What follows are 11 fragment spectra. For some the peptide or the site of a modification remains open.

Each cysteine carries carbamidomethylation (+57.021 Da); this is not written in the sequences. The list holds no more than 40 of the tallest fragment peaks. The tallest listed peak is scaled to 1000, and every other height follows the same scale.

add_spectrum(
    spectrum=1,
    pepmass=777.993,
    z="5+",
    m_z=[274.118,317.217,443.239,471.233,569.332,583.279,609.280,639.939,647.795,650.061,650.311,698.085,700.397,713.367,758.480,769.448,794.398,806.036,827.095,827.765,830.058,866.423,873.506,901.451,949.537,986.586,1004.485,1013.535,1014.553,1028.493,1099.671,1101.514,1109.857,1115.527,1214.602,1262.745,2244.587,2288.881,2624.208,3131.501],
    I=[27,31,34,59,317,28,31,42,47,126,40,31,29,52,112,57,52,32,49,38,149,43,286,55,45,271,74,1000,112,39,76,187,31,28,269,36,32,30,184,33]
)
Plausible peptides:
- SFVHLEPMSHELPCGHTQTVQAHYILN[Deamidated]GGTLLGLK	90%
Matched peaks: {"y3": 317.22, "a4": 443.24, "b4": 471.23, "b10++": 583.28, "b11++": 647.80, "y13++": 700.40, "b6": 713.37, "y8": 758.48, "b21+++": 806.04, "y23+++": 827.10, "y9": 873.51, "y10": 986.59, "y19++": 1014.55, "b9": 1028.49, "y11": 1099.67, "y12": 1262.75, "b23": 2624.21}

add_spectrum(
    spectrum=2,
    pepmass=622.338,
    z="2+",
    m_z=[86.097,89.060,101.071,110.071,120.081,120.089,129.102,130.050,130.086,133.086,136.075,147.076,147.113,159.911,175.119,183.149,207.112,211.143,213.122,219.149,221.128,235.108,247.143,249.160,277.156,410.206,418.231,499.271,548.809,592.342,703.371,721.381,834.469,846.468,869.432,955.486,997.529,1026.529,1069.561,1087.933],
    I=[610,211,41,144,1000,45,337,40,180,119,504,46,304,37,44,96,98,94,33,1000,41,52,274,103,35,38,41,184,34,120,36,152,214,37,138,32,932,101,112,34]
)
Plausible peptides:
- FVYLELPAAAK with a sodium ion in place of a proton (+21.982 Da) (unlocalised)	90%
Matched peaks: {"Imm-L/I": 86.10, "Imm-F": 120.08, "y1-H2O": 129.10, "y1-NH3": 130.09, "Imm-Y": 136.08, "y1": 147.11, "internal LP-CO": 183.15, "internal LP": 211.14, "a2": 219.15, "b2": 247.14, "internal YL-CO": 249.16, "internal YL": 277.16, "b3": 410.21, "y9++": 499.27, "y10++": 548.81, "y7-H2O": 703.37, "y7": 721.38, "y8": 834.47, "b8": 955.49, "y9": 997.53, "b9": 1026.53}

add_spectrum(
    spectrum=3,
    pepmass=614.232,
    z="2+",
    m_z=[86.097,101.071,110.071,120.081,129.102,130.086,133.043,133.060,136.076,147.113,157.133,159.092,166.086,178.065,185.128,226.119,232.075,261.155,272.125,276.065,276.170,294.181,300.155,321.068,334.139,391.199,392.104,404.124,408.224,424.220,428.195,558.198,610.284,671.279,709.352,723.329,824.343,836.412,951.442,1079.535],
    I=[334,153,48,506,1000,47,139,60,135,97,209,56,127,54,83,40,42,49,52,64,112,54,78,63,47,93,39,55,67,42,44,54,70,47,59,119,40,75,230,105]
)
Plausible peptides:
- DCQPGLCCAF	80%
Matched peaks: {"Imm-L/I": 86.10, "Imm-Q": 101.07, "Imm-F": 120.08, "Imm-C(cam)": 133.04, "y1": 166.09, "b2": 276.07, "internal CCA": 392.10, "b3": 404.12, "internal PGLC": 428.20, "b5": 558.20, "b6": 671.28, "y7": 824.34}

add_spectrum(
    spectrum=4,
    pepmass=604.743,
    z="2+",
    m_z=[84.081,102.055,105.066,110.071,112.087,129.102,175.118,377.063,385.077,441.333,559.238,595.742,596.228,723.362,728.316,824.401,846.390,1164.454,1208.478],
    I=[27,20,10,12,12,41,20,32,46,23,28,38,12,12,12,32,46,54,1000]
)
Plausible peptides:
- SCDTPPPCPR plus a sodium ion in place of a proton (+21.982 Da), site not determined	40%
Matched peaks: {"Imm-R-NH3": 112.09, "y1": 175.12, "b3": 385.08, "p-H2O++": 595.74, "p-NH3++": 596.23, "y6": 723.36, "y7": 824.40, "p": 1208.48}

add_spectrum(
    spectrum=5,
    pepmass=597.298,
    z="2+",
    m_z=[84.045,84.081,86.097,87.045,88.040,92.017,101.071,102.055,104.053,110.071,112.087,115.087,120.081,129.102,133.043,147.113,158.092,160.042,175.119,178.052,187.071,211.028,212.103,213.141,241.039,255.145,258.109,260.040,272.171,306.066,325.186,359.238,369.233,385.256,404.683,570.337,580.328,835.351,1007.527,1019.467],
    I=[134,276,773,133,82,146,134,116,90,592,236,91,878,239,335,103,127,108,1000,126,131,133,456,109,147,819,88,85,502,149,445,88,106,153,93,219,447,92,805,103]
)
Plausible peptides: unidentified

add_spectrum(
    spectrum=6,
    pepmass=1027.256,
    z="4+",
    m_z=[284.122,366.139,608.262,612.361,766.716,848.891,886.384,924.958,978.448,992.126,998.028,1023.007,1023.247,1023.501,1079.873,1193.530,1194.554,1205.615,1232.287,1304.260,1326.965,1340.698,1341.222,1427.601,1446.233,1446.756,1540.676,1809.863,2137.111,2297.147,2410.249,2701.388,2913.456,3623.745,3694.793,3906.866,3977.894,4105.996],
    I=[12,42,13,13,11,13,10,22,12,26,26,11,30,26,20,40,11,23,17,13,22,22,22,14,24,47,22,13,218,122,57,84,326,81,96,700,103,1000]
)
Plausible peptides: no reliable match

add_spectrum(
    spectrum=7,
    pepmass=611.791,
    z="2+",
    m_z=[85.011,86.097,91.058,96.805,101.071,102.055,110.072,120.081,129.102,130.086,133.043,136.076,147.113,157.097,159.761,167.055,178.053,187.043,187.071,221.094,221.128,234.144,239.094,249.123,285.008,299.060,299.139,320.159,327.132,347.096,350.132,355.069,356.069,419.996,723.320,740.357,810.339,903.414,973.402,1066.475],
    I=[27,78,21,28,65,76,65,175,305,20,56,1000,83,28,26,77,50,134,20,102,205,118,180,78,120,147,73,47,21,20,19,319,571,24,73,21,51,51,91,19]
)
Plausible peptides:
- GVYYQGGTYSK	85%
Matched peaks: {"Imm-Q": 101.07, "a2": 129.10, "y1-NH3": 130.09, "Imm-Y": 136.08, "y1": 147.11, "b2": 157.10, "y2": 234.14, "b3": 320.16, "y7-NH3": 723.32, "y7": 740.36, "y8": 903.41, "y9": 1066.48}

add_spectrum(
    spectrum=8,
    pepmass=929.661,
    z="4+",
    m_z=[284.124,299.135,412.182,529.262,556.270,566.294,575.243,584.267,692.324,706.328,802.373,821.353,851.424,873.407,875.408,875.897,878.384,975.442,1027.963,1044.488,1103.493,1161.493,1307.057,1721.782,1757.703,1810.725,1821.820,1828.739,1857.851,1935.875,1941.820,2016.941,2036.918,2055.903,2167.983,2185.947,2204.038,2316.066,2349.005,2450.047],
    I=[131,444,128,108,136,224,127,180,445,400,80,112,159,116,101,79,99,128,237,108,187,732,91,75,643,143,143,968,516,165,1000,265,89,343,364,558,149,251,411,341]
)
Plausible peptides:
- ADDKVYPGEQYTYMLLATEEQSPGEGDGNCVTR with a sodium ion in place of a proton (+21.982 Da) (unlocalised)	40%
Matched peaks: {"internal PGE": 284.12, "b4-H2O": 412.18, "b5": 529.26, "internal PGEQY": 575.24, "b6": 692.32, "y6": 706.33, "y7": 821.35, "y8": 878.38, "b9": 975.44, "y19++": 1027.96, "b10": 1103.49, "y11": 1161.49, "y23++": 1307.06, "y16": 1757.70, "y17-H2O": 1810.73, "y17": 1828.74, "y18": 1941.82, "y19-H2O": 2036.92, "y20": 2185.95, "y21": 2349.01, "y22": 2450.05}

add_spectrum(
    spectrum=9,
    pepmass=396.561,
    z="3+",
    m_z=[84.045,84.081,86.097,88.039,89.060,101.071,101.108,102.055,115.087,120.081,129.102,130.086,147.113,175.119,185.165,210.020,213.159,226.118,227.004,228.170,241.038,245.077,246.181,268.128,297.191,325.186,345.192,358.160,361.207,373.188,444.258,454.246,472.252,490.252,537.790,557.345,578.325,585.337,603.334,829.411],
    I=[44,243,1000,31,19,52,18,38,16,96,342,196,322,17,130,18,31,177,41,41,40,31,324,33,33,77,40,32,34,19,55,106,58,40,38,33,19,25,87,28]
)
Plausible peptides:
- LVD[Dehydrated]KFLEDVK	85%
Matched peaks: {"Imm-E-H2O": 84.05, "Imm-K-NH3": 84.08, "Imm-L/I": 86.10, "Imm-D": 88.04, "Imm-K": 101.11, "Imm-E": 102.06, "Imm-F": 120.08, "y1-H2O": 129.10, "y1-NH3": 130.09, "y1": 147.11, "a2": 185.17, "b2": 213.16, "internal D[Dehydrated]K": 226.12, "y2-H2O": 228.17, "internal ED": 245.08, "y2": 246.18, "internal VD[Dehydrated]K": 325.19, "internal LED": 358.16, "y3": 361.21, "internal D[Dehydrated]KF": 373.19, "internal VD[Dehydrated]KF": 472.25, "y4": 490.25, "y9++": 537.79, "a5": 557.35, "b5": 585.34, "y5": 603.33}

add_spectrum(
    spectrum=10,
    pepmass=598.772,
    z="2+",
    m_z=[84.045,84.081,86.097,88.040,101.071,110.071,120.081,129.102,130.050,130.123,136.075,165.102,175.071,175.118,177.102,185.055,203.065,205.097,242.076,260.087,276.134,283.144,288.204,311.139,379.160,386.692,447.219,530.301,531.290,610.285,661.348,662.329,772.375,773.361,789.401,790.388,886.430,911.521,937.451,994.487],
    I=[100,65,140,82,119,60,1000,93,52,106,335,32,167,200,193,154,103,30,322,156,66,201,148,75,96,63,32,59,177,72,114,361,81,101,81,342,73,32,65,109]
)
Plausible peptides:
- DSGFQMN[Deamidated]QLR	65%
- DSGFQMNQ[Deamidated]LR	30%
Matched peaks (top candidate): {"Imm-Q-NH3": 84.05, "Imm-L/I": 86.10, "a1": 88.04, "Imm-Q": 101.07, "Imm-F": 120.08, "a2": 175.07, "y1": 175.12, "internal GF-CO": 177.10, "b2-H2O": 185.06, "b2": 203.07, "internal GF": 205.10, "b3-H2O": 242.08, "b3": 260.09, "internal FQ": 276.13, "y2": 288.20, "y4": 531.29, "y5": 662.33, "y6-NH3": 773.36, "y6": 790.39, "y7": 937.45, "y8": 994.49}

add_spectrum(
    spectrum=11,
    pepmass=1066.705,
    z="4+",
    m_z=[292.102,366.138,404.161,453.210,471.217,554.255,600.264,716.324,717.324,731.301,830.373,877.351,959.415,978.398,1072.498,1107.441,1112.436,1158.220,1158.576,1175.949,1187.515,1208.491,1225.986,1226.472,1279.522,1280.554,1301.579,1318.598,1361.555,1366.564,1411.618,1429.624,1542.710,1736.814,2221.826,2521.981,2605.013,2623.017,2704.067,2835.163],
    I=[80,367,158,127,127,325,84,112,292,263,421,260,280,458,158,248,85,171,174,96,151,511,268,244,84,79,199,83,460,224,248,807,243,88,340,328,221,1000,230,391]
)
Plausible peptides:
- KCDPTEVELDNQIVTATQSNICDEDSATETCYTYDR with a sodium ion in place of a proton (+21.982 Da) (unlocalised)	90%
Matched peaks: {"b3": 404.16, "y3": 453.21, "internal LDNQ": 471.22, "y4": 554.26, "y5": 717.32, "b6": 731.30, "b7": 830.37, "y6": 877.35, "b8": 959.42, "y7": 978.40, "b9": 1072.50, "y8": 1107.44, "b10": 1187.52, "y9": 1208.49, "y20++": 1225.99, "y10": 1279.52, "b11": 1301.58, "b23-H2O++": 1318.60, "y23++": 1361.56, "y11": 1366.56, "b12-H2O": 1411.62, "b12": 1429.62, "b13": 1542.71, "y18": 2221.83, "y21": 2521.98, "y22-H2O": 2605.01, "y22": 2623.02, "y23-H2O": 2704.07, "y24": 2835.16}

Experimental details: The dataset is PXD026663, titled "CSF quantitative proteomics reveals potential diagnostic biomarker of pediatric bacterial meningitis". The sample under study is from Homo sapiens. Label-free proteomics of cerebrospinal fluid from children with bacterial meningitis, viral meningitis and non-infected hospital controls. The aim is to find proteins that distinguish bacterial meningitis from the other groups as diagnostic biomarkers. Cleavage enzyme: trypsin. Tandem mass spectra were obtained on Q Exactive. Fragment peaks have been charge-reduced to 1+ wherever their charge could be determined.